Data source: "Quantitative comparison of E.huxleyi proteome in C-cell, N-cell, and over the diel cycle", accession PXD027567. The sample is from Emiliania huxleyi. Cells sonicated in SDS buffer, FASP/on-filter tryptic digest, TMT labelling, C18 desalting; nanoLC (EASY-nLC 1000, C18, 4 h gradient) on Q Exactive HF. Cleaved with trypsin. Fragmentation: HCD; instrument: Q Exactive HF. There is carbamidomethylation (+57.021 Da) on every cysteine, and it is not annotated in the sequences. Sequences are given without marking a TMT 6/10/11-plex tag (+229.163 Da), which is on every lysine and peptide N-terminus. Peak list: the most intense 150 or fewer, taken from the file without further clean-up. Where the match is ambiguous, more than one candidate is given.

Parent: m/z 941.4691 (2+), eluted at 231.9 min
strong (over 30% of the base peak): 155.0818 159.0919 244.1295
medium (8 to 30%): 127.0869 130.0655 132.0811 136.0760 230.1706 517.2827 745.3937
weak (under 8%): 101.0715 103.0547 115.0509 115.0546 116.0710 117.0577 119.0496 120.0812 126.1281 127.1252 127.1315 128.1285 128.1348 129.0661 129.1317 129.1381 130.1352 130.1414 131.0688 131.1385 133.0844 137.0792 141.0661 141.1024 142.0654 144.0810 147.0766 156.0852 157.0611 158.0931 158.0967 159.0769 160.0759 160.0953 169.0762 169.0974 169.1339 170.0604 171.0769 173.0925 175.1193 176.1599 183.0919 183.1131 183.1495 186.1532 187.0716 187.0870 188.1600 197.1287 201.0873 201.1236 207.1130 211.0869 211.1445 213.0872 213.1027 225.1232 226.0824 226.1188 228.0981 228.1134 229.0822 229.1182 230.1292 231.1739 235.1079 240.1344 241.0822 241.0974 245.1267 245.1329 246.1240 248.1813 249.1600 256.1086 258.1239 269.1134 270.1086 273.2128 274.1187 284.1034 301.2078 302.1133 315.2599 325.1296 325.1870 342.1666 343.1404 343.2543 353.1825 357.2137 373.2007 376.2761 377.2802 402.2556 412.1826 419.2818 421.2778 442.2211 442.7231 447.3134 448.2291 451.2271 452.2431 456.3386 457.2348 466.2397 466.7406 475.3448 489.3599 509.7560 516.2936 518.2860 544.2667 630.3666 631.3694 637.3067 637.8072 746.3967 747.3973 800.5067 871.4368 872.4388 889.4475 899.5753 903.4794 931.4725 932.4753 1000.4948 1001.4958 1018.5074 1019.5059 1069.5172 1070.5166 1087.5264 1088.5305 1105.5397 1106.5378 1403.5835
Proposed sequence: ATDIDWSSWAYIPGA [99%]
Modified residues: only the fixed ones | Calculated mass: 1880.9148 Da | Error: +4.7 ppm | Cleavages seen: 11 of 14 | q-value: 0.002 | Species: Emiliania huxleyi | Specificity: one end was not made by the enzyme
Explained peaks:
* 147.0766 = y(2)
* 244.1295 = y(3)
* 357.2137 = y(4)
* 301.2078 = b(1)
* 402.2556 = b(2)
* 517.2827 = b(3)
* 630.3666 = b(4)
* 745.3937 = b(5)
* 931.4725 = b(6)
* 1018.5074 = b(7)
* 1105.5397 = b(8)
* 129.0661 = y(2)-18
* 226.1188 = y(3)-18
* 1000.4948 = b(7)-18
* 1087.5264 = b(8)-18
* 273.2128 = a(1)
* 903.4794 = a(6)
* 127.0869 = internal PG-28
* 155.0818 = internal PG
* 183.1495 = internal IP-28
* 201.1236 = internal DI-28
* 207.1130 = internal AY-28
* 211.1445 = internal IP
* 229.1182 = internal DI
* 230.1292 = internal WA-28
* 235.1079 = internal AY
* 246.1240 = internal WS-28
* 256.1086 = internal WS-18
* 258.1239 = internal WA
* 274.1187 = internal WS
* 302.1133 = internal DW
* 136.0760 = Y immonium
* 159.0919 = W immonium
* 230.1706 = intact tag
* 126.1281 = tag reporter
* 127.1252 = tag reporter
* 127.1315 = tag reporter
* 128.1285 = tag reporter
* 128.1348 = tag reporter
* 129.1317 = tag reporter
* 129.1381 = tag reporter
* 130.1352 = tag reporter
* 130.1414 = tag reporter
* 131.1385 = tag reporter
* 137.0792 = Y immonium isotope
* 156.0852 = internal PG isotope
* 160.0953 = W immonium isotope
* 231.1739 = intact tag isotope
* 245.1329 = y(3) isotope
* 518.2860 = b(3) isotope
* 631.3694 = b(4) isotope
* 746.3967 = b(5) isotope
* 747.3973 = b(5) 2nd isotope
* 932.4753 = b(6) isotope
* 1001.4958 = b(7)-18 isotope
* 1019.5059 = b(7) isotope
* 1088.5305 = b(8)-18 isotope
* 1106.5378 = b(8) isotope